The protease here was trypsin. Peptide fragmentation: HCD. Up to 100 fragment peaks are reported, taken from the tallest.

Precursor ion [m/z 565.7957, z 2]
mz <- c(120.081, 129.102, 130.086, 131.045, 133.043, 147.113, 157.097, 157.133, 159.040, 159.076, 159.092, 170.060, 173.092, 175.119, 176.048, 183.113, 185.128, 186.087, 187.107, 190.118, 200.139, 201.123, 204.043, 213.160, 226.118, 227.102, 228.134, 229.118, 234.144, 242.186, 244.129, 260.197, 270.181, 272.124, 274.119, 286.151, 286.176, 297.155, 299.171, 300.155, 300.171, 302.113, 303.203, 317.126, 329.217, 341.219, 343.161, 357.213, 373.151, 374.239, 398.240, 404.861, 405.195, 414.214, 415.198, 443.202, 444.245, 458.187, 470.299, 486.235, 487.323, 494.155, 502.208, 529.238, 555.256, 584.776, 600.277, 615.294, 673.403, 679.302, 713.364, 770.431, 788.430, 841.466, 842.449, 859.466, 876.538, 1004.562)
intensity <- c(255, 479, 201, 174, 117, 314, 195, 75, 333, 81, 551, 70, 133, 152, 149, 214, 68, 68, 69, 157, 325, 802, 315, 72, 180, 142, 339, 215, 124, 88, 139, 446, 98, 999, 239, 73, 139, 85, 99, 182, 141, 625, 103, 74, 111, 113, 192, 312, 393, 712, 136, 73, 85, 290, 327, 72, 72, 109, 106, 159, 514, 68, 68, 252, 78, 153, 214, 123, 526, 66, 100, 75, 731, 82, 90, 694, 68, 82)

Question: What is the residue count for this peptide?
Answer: Peptide length = 9 residues.

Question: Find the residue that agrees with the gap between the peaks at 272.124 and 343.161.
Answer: Peak-to-peak difference 71.037; matches alanine (A), residue mass 71.037.

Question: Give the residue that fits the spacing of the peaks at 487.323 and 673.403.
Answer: The separation is 186.080, consistent with tryptophan (W) at residue mass 186.079.

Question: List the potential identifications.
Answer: (carb)-DLADWLNIK
Certainty: almost certain

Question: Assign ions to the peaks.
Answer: 129.102 = y1-H2O | 130.086 = y1-NH3 | 131.045 = a1 | 147.113 = y1 | 157.133 = int(LA-CO) | 159.040 = b1 | 159.092 = imm(W) | 185.128 = int(LA) | 200.139 = int(LN-CO) | 228.134 = int(LN) | 242.186 = y2-H2O | 244.129 = a2 | 260.197 = y2 | 272.124 = b2 | 274.119 = int(DW-CO) | 300.155 = int(LAD) | 300.171 = int(WL) | 302.113 = int(DW) | 341.219 = int(LNI) | 343.161 = b3 | 357.213 = y3-NH3 | 373.151 = int(ADW) | 374.239 = y3 | 414.214 = int(WLN) | 415.198 = int(DWL) | 458.187 = b4 | 470.299 = y4-NH3 | 486.235 = int(LADW) | 487.323 = y4 | 529.238 = int(DWLN) | 673.403 = y5 | 788.430 = y6 | 859.466 = y7

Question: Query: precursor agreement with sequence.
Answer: A theoretical m/z of 565.7957 puts the error at +0.1 ppm.